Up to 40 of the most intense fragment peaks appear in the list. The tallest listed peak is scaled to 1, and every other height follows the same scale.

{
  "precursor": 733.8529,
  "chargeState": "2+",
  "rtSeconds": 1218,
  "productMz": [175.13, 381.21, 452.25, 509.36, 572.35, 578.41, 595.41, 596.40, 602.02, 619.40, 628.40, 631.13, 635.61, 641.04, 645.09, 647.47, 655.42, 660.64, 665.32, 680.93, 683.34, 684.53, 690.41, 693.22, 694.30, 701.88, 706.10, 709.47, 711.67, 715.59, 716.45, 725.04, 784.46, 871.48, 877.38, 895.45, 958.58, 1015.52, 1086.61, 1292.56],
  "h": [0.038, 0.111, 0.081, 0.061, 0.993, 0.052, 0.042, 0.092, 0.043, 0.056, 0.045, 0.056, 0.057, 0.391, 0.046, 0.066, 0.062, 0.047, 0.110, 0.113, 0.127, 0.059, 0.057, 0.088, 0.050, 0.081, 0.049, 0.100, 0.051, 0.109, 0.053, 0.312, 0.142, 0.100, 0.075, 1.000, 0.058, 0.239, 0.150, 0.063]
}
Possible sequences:
- SVH[+57.0215]AGSSPDPATGAR - fairly high, 85%
Calculated mass: 1465.6910 Da | Precursor error: +0.2 ppm | Share of listed intensity explained: 79% | Bond coverage: 9 of 14 | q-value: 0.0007 | Observed mass: 1465.691 Da
Ions assigned: y_1 at 175.13; b_3 at 381.21; b_4 at 452.25; b_5 at 509.36; y_6 at 572.35; b_6-18 at 578.41; b_6 at 596.40; y_13(2+) at 641.04; a_7 at 655.42; b_7-18 at 665.32; b_7 at 683.34; b_7+i at 684.53; y_14(2+) at 690.41; precursor-18(2+) at 725.04; y_8 at 784.46; y_9 at 871.48; b_9-18 at 877.38; b_9 at 895.45; y_10 at 958.58; y_11 at 1015.52; y_12 at 1086.61; b_14 at 1292.56

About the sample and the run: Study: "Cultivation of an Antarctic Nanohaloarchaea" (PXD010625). The sample: run type: fraction series; organism: Candidatus Nanohaloarchaeum antarcticus with Halorubrum lacusprofundi (enrichment co-culture); material: cells (whole cell protein extract); extract: SDS-PAGE gel slice, in-gel trypsin digest; fraction: gel slice 52-95 kDa. The sample was digested using trypsin. Instrument used: Orbitrap Fusion Lumos. Fragment masses are of low resolution, good to about 0.5 m/z.